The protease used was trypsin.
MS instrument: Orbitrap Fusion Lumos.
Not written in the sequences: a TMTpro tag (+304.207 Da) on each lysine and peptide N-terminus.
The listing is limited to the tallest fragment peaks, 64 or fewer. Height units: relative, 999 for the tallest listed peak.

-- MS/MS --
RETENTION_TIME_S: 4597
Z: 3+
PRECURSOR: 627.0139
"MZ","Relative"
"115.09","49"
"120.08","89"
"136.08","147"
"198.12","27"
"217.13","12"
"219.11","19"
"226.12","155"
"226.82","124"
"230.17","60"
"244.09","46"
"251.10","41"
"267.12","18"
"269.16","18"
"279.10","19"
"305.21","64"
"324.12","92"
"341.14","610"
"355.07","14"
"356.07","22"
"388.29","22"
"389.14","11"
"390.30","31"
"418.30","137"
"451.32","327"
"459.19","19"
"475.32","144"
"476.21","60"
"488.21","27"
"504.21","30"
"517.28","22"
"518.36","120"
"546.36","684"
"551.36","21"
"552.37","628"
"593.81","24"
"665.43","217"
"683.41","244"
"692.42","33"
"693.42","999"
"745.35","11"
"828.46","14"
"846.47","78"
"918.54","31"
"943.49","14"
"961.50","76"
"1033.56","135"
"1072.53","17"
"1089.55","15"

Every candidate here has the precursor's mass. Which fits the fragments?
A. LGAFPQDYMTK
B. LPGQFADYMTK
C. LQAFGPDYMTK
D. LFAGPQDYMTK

Answer: A
Looking at matched b and y ions, we get 13 for A, 8 for B, 9 for C and 11 for D.

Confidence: 99%
Annotated peaks: 120.08 immonium F, 136.08 immonium Y, 198.12 int. PQ-CO, 219.11 int. AF, 226.12 int. PQ, 244.09 int. QD, 251.10 int. DY-CO, 279.10 int. DY, 305.21 cleaved tag, 341.14 int. PQD, 390.30 a1, 418.30 b1, 451.32 y1, 475.32 b2, 488.21 int. FPQD, 504.21 int. PQDY, 518.36 a3, 546.36 b3, 552.37 y2, 593.81 y7^2, 665.43 a4, 683.41 y3, 693.42 b4, 828.46 y4-H2O, 846.47 y4, 918.54 b6, 943.49 y5-H2O, 961.50 y5, 1033.56 b7, 1072.53 y6-NH3, 1089.55 y6